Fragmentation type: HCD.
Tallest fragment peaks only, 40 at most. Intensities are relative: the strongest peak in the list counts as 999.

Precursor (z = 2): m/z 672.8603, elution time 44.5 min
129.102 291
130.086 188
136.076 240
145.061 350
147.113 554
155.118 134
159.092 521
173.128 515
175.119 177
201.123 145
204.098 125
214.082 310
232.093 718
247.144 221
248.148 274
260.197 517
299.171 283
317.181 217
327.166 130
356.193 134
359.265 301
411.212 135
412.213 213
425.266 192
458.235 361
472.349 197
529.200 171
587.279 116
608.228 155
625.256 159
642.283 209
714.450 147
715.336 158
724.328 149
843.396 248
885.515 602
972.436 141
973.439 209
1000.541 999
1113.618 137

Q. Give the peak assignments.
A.
| m/z | ion |
|---|---|
| 1000.541 | y9 |
| 232.093 | b3 |
| 885.515 | y8 |
| 147.113 | y1 |
| 260.197 | y2 |
| 173.128 | int(SI-CO) |
| 145.061 | b2 |
| 214.082 | b3-H2O |
| 359.265 | y3 |
| 129.102 | y1-H2O |
| 472.349 | y4 |
| 130.086 | y1-NH3 |
| 714.450 | y6 |
| 201.123 | int(SI) |
| 1113.618 | y10 |
| 356.193 | int(NQL) |
| 327.166 | b4-H2O |
| 204.098 | a3 |

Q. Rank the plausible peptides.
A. SGSIDGNNQLVIK (confidence 0.99)

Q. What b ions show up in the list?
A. b2 and b3.